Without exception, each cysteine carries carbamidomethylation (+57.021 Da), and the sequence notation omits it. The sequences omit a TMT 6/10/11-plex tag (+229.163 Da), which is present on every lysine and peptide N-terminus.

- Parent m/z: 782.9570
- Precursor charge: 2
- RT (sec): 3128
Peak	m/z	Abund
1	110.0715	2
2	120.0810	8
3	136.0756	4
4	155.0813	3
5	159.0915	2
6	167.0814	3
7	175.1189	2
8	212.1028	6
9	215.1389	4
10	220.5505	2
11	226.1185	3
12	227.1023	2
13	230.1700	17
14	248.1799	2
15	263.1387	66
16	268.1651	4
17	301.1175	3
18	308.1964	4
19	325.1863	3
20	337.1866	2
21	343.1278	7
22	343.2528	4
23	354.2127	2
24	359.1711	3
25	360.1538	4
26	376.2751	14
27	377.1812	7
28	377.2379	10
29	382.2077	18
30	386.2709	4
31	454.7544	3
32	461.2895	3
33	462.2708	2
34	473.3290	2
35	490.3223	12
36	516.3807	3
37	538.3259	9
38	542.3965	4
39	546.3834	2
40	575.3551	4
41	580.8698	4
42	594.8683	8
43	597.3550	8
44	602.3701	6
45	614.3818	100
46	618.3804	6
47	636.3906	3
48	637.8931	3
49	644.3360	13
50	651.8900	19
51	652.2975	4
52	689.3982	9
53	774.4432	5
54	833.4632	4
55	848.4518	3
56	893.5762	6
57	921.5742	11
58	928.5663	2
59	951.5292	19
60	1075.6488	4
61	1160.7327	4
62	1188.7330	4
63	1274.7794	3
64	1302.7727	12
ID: RLDPPLPGLNPF
Posterior probability: 0.99
Modifications: only the fixed ones
Molecular formula: C71[13C]4H118N17[15N]O18
Theoretical neutral mass: 1563.8976 Da
Error: +1.2 ppm
Explained intensity: 73%
Cleavages seen: 6 of 11
From protein: Exonuclease (E8L03_16520, A0ABX6NLB7)
Residues: 254-265
Organism: Oceanidesulfovibrio marinus
Precursor neutral mass: 1563.899 Da
Ions assigned: immonium F 120.08 | internal-PG 155.08 | internal-NP 212.10 | whole tag 230.17 | y2 263.14 | internal-LPG 268.17 | internal-PPL 308.20 | internal-LNP 325.19 | y3-H2O 359.17 | y3-NH3 360.15 | y3 377.18 | internal-PGLN 382.21 | b1 386.27 | b6++ 461.29 | internal-PPLPG 462.27 | b8++ 538.33 | internal-PPLPGL 575.36 | b9++ 594.87 | b3-NH3 597.36 | b3 614.38 | y6 644.34 | b10++ 651.89 | precursor-NH3++ 774.44 | a6 893.58 | b6 921.57 | y9 951.53 | b8 1075.65 | a9 1160.73 | b9 1188.73 | a10 1274.78 | b10 1302.77

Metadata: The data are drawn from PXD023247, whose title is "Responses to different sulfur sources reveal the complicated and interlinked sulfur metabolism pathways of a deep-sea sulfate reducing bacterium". The sample is from Oceanidesulfovibrio marinus. Sample details: run type: fraction series; strain: CS1; material: cells. Protease for the digest: trypsin. Spectra from Q Exactive Plus, fragmentation method HCD.